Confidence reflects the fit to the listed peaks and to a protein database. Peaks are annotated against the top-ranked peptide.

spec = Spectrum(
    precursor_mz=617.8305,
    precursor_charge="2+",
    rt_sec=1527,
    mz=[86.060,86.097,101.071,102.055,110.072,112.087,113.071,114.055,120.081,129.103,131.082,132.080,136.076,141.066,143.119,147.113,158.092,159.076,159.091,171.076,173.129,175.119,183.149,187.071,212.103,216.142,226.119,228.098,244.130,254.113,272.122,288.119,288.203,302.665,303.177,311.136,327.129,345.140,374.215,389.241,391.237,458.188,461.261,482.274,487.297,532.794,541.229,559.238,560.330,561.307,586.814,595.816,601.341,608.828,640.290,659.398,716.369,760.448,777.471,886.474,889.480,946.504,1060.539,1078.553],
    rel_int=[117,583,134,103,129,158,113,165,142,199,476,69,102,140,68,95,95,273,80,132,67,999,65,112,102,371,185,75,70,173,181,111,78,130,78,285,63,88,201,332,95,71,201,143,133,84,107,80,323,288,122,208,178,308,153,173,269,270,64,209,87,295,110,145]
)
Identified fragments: [(175.12, "y1 +R"), (777.47, "y6"), (389.24, "y6 2+"), (482.27, "y8 2+ +GE"), (532.79, "y9 2+ +T"), (561.31, "y10 2+ +G"), (114.06, "b1 +(ac)-A"), (171.08, "b2 +G"), (272.12, "b3 +T"), (458.19, "b5 +GE"), (559.24, "b6 +T"), (1060.54, "b10"), (158.09, "y1-NH3"), (461.26, "y3-NH3"), (560.33, "y4-NH3"), (659.40, "y5-NH3"), (760.45, "y6-NH3"), (889.48, "y7-NH3"), (946.50, "y8-NH3"), (254.11, "b3-H2O"), (311.14, "b4-H2O"), (541.23, "b6-H2O"), (640.29, "b7-H2O"), (86.06, "a1"), (244.13, "a3"), (608.83, "precursor-H2O 2+"), (131.08, "internal GT-CO"), (141.07, "internal GT-H2O"), (159.08, "internal GT"), (187.07, "internal GE"), (288.12, "internal TGE"), (345.14, "internal GTGE"), (102.06, "immonium E"), (112.09, "immonium R-NH3"), (120.08, "immonium F")]
Best match: (ac)-AGTGETVVFRR
Conf.: high
PTMs: acetylation on the N-terminus
Elemental formula: C53H87N17O17
Calculated monoisotopic mass: 1233.6466 Da
Error: -0.1 ppm
Share of listed intensity explained: 61%
Cleavages seen: 6 of 10
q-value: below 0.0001
Protein: Golgi phosphoprotein 3 (EmuJ_000983300, A0A068YC54)
Position in protein: 2-12
Observed mass: 1233.646 Da

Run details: The sample was taken from Echinococcus multilocularis. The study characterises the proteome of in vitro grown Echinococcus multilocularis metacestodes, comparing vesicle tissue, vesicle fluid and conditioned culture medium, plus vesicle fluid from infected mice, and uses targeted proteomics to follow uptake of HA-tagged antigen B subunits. The sample: material: metacestode vesicle tissue; method: nanoLC C18, Q Exactive, data-dependent label-free. The digest was prepared with trypsin. MS2 fragmentation method: HCD.